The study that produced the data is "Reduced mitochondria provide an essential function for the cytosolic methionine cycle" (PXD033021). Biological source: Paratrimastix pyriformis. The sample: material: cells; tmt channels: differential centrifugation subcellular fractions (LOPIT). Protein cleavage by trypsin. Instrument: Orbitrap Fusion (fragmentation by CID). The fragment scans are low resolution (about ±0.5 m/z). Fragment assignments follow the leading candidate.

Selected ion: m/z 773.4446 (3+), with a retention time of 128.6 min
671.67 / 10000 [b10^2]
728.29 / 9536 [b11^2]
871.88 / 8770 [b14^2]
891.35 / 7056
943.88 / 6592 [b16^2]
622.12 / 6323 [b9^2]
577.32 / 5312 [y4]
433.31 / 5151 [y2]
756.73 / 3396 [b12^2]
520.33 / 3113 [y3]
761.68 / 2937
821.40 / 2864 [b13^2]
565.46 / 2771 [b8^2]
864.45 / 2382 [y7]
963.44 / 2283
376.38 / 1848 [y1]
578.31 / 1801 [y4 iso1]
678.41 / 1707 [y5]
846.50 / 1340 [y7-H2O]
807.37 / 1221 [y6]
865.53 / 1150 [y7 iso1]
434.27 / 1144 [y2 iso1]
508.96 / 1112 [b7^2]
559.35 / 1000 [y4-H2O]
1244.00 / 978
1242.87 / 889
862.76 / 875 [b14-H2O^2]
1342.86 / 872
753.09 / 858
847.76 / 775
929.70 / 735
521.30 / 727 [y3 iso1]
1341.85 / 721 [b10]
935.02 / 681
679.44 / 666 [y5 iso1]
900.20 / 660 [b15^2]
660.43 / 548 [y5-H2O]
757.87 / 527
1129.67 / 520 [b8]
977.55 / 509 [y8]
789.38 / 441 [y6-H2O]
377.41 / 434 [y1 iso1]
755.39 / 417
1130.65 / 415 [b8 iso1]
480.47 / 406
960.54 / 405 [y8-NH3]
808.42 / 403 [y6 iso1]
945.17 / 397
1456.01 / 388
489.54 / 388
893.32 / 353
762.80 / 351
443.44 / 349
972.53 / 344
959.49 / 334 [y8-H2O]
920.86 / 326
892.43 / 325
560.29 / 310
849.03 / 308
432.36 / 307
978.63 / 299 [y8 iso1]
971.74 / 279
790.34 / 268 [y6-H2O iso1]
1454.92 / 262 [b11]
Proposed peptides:
#1 (tmt)-ALTQNQMLIVIGETGSGK(tmt)	99%
Modified residues: a TMT 6/10/11-plex tag on the N-terminus and a TMT 6/10/11-plex tag on K18
Molecular formula: C95[13C]8H178N24[15N]2O31S
Monoisotopic mass: 2317.3081 Da
Explained intensity: 78%
Bond coverage: 11 of 17
Organism: Paratrimastix pyriformis